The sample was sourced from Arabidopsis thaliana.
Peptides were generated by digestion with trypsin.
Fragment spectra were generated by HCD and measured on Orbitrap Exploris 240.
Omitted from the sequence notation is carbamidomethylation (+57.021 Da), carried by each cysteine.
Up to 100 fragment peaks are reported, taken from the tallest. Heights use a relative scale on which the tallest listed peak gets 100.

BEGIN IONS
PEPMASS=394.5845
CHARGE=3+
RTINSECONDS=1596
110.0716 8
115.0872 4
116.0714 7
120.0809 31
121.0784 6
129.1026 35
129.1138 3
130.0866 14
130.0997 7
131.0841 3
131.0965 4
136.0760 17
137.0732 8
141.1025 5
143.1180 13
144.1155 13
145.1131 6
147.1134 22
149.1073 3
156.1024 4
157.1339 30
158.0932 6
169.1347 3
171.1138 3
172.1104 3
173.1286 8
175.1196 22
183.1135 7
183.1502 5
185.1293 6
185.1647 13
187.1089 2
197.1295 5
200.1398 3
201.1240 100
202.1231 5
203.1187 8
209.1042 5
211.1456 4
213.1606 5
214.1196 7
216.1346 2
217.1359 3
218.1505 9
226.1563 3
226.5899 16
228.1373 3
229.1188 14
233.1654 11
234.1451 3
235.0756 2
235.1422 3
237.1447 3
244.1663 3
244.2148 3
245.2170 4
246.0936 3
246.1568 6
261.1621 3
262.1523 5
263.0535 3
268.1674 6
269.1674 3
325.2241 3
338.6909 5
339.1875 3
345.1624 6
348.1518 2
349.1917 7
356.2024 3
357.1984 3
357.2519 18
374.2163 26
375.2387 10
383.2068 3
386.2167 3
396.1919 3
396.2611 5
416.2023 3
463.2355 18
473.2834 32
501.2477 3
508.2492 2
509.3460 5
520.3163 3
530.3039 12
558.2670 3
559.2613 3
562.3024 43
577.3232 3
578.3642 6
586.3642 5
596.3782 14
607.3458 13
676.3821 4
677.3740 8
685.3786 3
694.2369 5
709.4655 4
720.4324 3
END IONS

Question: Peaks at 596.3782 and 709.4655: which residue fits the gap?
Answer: Gap of 113.0873 observed, consistent with residue mass 113.0841 for leucine or isoleucine (L/I).

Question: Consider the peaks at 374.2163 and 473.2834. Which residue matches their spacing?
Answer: A difference of 99.0671 is observed; it matches valine (V), residue mass 99.0684.

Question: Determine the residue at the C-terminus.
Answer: Residue: arginine (R).

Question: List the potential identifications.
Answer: KPVALSIVQAR
Chance of being right: 99%

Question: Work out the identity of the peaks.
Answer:
ion	m/z
imm R	129.1138
y1-NH3	158.0932
y1	175.1196
b2	226.1563
y4 2+	237.1447
y2	246.1568
b3	325.2241
y3-H2O	356.2024
y3	374.2163
b4	396.2611
y4	473.2834
b5	509.3460
b6-H2O	578.3642
y5	586.3642
b6	596.3782
b7	709.4655

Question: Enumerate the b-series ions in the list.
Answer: b2, b3, b4, b5, b6 and b7.

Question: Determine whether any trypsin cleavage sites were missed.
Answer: Missed cleavages: none.